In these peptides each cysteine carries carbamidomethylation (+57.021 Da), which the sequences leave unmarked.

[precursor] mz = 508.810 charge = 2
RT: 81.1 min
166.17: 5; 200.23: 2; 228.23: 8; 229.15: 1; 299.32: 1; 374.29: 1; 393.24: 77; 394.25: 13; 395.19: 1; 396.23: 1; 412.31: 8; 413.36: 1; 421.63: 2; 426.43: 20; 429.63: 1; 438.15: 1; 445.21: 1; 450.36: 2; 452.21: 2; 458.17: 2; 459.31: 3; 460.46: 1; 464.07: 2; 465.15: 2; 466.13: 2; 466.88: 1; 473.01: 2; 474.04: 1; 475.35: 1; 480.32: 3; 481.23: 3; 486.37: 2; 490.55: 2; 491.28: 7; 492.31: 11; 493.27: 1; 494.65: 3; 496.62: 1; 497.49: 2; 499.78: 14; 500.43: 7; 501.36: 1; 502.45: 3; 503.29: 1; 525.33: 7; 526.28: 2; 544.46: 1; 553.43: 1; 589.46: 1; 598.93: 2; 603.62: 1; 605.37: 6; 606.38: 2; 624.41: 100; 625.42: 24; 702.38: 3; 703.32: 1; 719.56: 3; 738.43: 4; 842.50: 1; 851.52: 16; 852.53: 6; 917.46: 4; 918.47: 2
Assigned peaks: 166.17 (y1); 228.23 (b2); 393.24 (y3); 412.31 (b4); 413.36 (b4+i); 492.31 (y4); 493.27 (y4+i); 499.78 (prec-H2O²⁺); 525.33 (b5); 526.28 (b5+i); 605.37 (y5); 624.41 (b6); 625.42 (b6+i); 738.43 (b7); 851.52 (b8); 852.53 (b8+i); 917.46 (y8); 918.47 (y8+i)
Candidates:
  VQAILVNIF (secure)
Modifications: none | Molecular formula: C49H81N11O12 | Calculated monoisotopic mass: 1015.6066 Da | Share of listed intensity explained: 71% | Cleavages seen: 7 of 8 | Protein: Succinate--CoA ligase [ADP-forming] subunit beta, mitochondrial (Sucla2, Q9Z2I9) | Position in protein: 370-378 | Protein's organism: Mus musculus | Specificity: one end was not made by the enzyme | Residues whose order the peaks leave open: A3-I4

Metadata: The sample was sourced from Mus musculus. Conditions of this sample: strain: C57BL/6; material: brain cortex. The proteins underwent trypsin digestion. Data were collected with CID fragmentation on Orbitrap Fusion Lumos. Fragment masses are of low resolution, good to about 0.5 m/z.